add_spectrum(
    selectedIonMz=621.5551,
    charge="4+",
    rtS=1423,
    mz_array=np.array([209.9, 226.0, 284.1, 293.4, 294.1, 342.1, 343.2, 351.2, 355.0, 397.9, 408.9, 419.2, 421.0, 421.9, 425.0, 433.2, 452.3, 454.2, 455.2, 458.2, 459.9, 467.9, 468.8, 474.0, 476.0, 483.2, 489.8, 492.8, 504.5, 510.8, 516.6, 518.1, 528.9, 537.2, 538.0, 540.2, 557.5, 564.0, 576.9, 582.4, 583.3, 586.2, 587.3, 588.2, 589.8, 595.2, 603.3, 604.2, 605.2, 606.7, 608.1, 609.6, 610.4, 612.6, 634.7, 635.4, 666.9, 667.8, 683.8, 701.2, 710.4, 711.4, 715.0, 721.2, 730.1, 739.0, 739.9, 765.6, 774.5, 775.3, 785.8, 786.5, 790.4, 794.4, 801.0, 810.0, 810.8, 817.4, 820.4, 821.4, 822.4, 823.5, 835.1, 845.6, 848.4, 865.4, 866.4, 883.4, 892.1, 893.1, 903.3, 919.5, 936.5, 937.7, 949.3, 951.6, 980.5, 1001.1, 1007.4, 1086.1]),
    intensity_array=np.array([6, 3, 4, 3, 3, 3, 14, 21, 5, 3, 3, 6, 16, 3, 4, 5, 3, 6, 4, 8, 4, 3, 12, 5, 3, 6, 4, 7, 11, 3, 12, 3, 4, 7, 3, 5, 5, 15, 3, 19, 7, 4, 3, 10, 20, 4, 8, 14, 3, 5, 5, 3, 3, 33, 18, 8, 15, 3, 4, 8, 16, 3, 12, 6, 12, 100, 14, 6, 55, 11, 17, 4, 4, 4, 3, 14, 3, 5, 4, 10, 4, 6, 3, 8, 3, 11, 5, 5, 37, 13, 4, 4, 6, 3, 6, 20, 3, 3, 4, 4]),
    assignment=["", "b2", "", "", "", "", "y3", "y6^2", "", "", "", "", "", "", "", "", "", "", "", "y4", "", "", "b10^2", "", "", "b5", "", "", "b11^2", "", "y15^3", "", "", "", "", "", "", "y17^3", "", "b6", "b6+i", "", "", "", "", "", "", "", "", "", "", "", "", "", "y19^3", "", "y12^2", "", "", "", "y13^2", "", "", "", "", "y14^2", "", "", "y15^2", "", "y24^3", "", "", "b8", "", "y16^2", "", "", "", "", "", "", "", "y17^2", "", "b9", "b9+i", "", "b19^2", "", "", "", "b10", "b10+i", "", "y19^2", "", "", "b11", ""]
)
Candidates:
- KPSAVVPDAAAGSSGDKEDDKDAPR (very high)
PTMs: none; Formula: C102H167N31O41; Theoretical neutral mass: 2482.1936 Da; Mass error: -0.9 ppm; Matched intensity: 52%; Cleavages seen: 13 of 24; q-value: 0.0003; Precursor neutral mass: 2482.191 Da

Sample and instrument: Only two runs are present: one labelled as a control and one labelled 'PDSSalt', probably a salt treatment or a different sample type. Protein digestion was performed with trypsin. Fragmentation = CID. Fragments were measured at unit resolution, so match them within 0.5 m/z.